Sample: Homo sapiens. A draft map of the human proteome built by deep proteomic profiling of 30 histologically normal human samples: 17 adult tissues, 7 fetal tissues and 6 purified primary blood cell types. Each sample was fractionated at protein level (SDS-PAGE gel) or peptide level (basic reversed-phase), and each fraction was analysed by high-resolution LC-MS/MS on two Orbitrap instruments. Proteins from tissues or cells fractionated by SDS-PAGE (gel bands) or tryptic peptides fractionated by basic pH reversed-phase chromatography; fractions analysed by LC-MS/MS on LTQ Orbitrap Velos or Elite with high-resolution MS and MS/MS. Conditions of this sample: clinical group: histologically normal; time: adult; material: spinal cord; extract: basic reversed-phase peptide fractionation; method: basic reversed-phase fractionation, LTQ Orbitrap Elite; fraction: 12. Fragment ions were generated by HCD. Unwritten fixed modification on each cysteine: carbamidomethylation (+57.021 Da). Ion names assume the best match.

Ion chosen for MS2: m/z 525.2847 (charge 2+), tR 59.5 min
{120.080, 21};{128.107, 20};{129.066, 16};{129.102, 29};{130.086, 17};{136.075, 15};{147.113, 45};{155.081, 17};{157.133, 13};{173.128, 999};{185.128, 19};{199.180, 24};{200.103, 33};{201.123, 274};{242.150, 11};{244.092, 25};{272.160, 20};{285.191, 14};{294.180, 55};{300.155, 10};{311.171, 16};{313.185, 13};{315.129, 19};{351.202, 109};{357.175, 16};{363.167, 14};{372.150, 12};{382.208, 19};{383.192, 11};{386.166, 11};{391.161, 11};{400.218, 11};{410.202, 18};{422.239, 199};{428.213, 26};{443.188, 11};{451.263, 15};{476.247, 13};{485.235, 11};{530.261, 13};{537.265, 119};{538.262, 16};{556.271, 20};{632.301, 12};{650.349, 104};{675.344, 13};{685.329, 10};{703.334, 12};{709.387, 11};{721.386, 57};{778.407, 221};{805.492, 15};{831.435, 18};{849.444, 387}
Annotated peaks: {"147.11": "y(1)", "294.18": "y(2)", "351.20": "y(3)", "422.24": "y(4)", "537.27": "y(5)", "650.35": "y(6)", "721.39": "y(7)", "778.41": "y(8)", "849.44": "y(9)", "201.12": "b(2)", "272.16": "b(3)", "400.22": "b(5)", "129.10": "y(1)-H2O", "130.09": "y(1)-NH3", "311.17": "b(4)-H2O", "382.21": "b(5)-H2O", "173.13": "a(2)", "129.07": "internal AG", "157.13": "internal LA-CO", "185.13": "internal LA", "200.10": "internal AGA", "242.15": "internal LAG", "244.09": "internal N(+0.98)AG", "300.16": "internal ALN(+0.98)", "313.19": "internal LAGA", "357.18": "internal GALN(+0.98)", "391.16": "internal N(+0.98)AGF", "120.08": "imm F"}
Sequence: SLAGALN(+0.98)AGFK [secure, 99%]
Molecular formula: C47H76N12O15 | Backbone bonds with an ion: 9 of 10 | Source protein: Glial fibrillary acidic protein (GFAP, P14136)